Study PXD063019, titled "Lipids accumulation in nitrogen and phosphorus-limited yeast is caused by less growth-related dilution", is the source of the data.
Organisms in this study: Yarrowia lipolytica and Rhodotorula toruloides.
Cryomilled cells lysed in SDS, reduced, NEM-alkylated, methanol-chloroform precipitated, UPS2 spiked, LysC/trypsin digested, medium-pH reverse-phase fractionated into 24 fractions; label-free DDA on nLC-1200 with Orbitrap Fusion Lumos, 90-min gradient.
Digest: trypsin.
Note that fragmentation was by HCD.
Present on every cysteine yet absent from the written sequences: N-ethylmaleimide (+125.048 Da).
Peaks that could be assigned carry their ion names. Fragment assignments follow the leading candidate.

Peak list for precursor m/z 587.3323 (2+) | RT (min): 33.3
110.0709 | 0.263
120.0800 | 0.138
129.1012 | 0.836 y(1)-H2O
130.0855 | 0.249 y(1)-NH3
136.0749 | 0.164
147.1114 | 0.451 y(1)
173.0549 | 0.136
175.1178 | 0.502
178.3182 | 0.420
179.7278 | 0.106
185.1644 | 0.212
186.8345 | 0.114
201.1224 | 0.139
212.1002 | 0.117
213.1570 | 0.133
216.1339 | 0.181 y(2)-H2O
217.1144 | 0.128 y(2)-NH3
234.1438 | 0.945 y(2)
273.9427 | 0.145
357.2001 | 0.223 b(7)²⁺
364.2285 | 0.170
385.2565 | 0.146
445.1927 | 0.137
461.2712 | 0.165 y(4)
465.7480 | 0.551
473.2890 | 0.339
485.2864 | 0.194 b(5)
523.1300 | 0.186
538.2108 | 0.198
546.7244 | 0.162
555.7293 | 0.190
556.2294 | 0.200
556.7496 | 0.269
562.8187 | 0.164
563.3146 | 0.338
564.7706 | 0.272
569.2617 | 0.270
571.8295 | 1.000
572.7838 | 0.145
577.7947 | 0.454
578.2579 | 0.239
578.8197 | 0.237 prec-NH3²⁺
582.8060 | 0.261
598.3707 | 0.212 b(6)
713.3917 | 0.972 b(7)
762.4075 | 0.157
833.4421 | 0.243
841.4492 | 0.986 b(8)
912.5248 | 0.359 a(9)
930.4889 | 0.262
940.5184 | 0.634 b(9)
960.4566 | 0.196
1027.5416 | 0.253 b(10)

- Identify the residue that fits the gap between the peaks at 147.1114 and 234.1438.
  Observed 87.0324, residue mass 87.0320, matched to serine (S).

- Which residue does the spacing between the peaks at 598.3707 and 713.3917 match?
  The gap comes to 115.0210. The residue that fits is aspartate (D), residue mass 115.0269.

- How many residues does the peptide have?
  Residues: 11.

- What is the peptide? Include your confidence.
  RAGLSIDQVSK (very strong)